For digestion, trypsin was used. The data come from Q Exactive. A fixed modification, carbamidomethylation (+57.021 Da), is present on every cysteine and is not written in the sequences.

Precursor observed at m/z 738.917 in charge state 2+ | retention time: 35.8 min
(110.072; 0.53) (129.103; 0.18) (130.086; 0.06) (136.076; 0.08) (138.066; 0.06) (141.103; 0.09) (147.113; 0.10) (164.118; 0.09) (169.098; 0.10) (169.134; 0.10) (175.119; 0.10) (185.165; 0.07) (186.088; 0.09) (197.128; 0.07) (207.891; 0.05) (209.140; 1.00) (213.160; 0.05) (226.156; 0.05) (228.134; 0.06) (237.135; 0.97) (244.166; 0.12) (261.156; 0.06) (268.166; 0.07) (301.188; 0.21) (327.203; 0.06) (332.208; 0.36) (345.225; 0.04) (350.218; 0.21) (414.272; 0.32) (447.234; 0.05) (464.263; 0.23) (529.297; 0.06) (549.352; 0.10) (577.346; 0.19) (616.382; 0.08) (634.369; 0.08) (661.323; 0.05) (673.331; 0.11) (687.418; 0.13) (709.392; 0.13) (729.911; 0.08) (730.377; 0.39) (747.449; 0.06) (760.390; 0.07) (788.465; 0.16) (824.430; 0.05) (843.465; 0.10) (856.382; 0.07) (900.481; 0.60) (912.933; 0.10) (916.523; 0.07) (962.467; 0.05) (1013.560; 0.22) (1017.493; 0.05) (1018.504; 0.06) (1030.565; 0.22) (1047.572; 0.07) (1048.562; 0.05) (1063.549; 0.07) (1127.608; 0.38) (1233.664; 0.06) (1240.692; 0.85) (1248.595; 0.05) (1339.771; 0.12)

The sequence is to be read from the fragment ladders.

The precursor sits at m/z 738.917 with charge 2+, so the neutral mass is 1475.819 Da.

Reading the y ions from the C-terminus, with water plus a proton (19.018) as the start:
y1 147.113: +128.095 = K
y2 244.166: +97.053 = P
y3 301.188: +57.022 = G
y4 414.272: +113.084 = L/I
y5 529.297: +115.025 = D
y(n) 730.377: +201.080 = possibly N + S (order not shown)
y(n) 843.465: +113.088 = L/I
y(n) 900.481: +57.016 = G
y(n) 1013.560: +113.079 = L/I
y(n) 1127.608: +114.048 = N
y(n) 1240.692: +113.084 = L/I
y(n) 1339.771: +99.079 = V
MH+ exceeds the last y ion by 137.06, corresponding to H

b-ion series, N-terminus onward, starting at 1.007 (a proton):
b2 237.135: +236.128 = possibly H + V (order not shown)
b3 350.218: +113.083 = L/I
b4 464.263: +114.045 = N
b5 577.346: +113.083 = L/I
b6 634.369: +57.023 = G
b7 747.449: +113.080 = L/I
b(n) 1063.549: +316.100 = an open gap
b(n) 1233.664: +170.115 = possibly A + V, or G + L/I (order not shown)
From the last b ion up to MH+ less water: 225.15 = possibly K + P (order not shown)

These singly charged ions give only part of the sequence: HVLNLGL{201.080}DLGPK. L stands for leucine or isoleucine, which have the same mass.

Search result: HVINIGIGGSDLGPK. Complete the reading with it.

GGS accounts for the 201.080 gap (calc. 201.075).
Whole peptide: calculated 1475.810 Da, measured 1475.819.

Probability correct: 99%
Fragment assignments: 209.14 a2, 237.14 b2, 1240.69 y13, 900.48 y10, 110.07 immonium H, 730.38 y8, 1127.61 y12, 332.21 b3-H2O, 414.27 y4, 464.26 b4, 1013.56 y11, 301.19 y3, 350.22 b3, 577.35 b5, 129.10 y1-H2O, 244.17 y2, 1339.77 y14, 843.47 y9, 549.35 a5, 147.11 y1, 729.91 precursor-H2O 2+, 634.37 b6, 268.17 LGP internal, 1063.55 b11, 185.17 VI-CO internal, 1233.66 b13, 228.13 IN internal, 327.20 VIN internal, 747.45 b7, 130.09 y1-NH3, 529.30 y5, 213.16 VI internal, 226.16 y2-H2O, 447.23 b4-NH3